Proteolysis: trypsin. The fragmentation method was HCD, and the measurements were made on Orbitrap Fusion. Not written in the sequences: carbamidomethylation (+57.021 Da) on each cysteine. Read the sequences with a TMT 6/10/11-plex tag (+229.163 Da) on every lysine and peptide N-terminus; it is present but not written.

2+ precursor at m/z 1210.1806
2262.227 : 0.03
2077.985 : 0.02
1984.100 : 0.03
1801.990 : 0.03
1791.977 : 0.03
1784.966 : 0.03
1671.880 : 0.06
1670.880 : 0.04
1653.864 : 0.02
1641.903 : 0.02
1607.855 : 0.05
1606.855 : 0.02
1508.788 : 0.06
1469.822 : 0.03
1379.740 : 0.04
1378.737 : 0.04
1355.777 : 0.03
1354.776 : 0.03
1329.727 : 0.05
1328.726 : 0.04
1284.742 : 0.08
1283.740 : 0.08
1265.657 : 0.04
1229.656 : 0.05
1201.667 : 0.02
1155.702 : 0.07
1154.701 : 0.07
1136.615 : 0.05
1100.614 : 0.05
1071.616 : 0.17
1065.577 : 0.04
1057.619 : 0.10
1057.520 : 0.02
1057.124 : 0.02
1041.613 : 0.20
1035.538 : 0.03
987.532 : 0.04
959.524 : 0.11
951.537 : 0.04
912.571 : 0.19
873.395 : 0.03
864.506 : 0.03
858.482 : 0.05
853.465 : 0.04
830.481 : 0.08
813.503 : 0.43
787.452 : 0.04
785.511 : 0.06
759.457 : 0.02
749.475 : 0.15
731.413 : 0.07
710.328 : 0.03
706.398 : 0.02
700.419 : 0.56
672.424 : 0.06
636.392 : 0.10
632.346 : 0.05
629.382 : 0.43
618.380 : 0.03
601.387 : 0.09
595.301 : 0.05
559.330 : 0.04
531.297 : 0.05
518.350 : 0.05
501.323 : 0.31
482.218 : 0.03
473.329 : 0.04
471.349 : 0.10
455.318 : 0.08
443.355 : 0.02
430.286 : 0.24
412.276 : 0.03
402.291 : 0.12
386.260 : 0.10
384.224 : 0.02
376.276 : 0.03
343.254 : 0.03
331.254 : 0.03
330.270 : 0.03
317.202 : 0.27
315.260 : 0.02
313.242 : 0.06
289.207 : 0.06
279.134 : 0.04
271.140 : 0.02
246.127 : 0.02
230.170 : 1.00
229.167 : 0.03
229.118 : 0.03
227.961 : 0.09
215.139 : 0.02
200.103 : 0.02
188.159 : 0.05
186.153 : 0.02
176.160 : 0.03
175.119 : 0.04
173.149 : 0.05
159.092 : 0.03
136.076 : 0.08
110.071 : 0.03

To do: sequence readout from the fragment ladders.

With m/z 1210.1806 and charge 2+, the precursor has a neutral mass of 2418.347 Da.

y ions in order from the C-terminus, measured from water plus a proton (19.018):
y2 279.134: +260.116 = perhaps L/I + M(+15.99), or P + Y (order unknown)
y3 636.392: +357.258 = K(+229.16)
y4 749.475: +113.083 = L/I
y5 864.506: +115.031 = D
y6 951.537: +87.031 = S
y7 1065.577: +114.040 = N
y8 1136.615: +71.038 = A
y9 1265.657: +129.042 = E
y10 1378.737: +113.080 = L/I
y12 1606.855: +228.118 = perhaps D + L/I, or E + V (order unknown)
Between the last y ion and the whole peptide (MH+): 812.50 = a gap that this step does not resolve

From the N-terminus, the b series, with one proton (1.007) as its origin:
b1 317.202: +316.195 = S with the terminal +229.16
b2 430.286: +113.084 = L/I
b3 501.323: +71.037 = A
b4 629.382: +128.059 = Q
b5 700.419: +71.037 = A
b6 813.503: +113.084 = L/I
b7 912.571: +99.068 = V
b8 1041.613: +129.042 = E
b9 1154.701: +113.088 = L/I
b10 1283.740: +129.039 = E
b11 1354.776: +71.036 = A
b? 1670.880: +316.104 = a gap that this step does not resolve

These singly charged ions give only part of the sequence: SLAQALVELEANSDLK{260.116}. Any L could be I.

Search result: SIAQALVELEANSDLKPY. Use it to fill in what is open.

- PY: calculated 260.116, observed 260.116
Its calculated mass is 2418.341 Da, and the precursor gives 2418.347.

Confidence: 99%
Interpreted peaks:
136.076,imm(Y)
200.103,int AQ
229.118,int VE
230.170,whole tag
271.140,int AQA
279.134,y2
289.207,a1
317.202,b1
384.224,int IAQA
402.291,a2
412.276,b2-H2O
430.286,b2
443.355,int LK-CO
455.318,int KP
471.349,int LK
473.329,a3
501.323,b3
601.387,a4
618.380,y3-H2O
629.382,b4
636.392,y3
672.424,a5
700.419,b5
749.475,y4
785.511,a6
813.503,b6
864.506,y5
912.571,b7
951.537,y6
1041.613,b8
1065.577,y7
1136.615,y8
1154.701,b9
1155.702,b9 isotope
1201.667,precursor-NH3++
1265.657,y9
1283.740,b10
1284.742,b10 isotope
1354.776,b11
1355.777,b11 isotope
1378.737,y10
1379.740,y10 isotope
1606.855,y12
1653.864,b14-NH3
1670.880,b14
1671.880,b14 isotope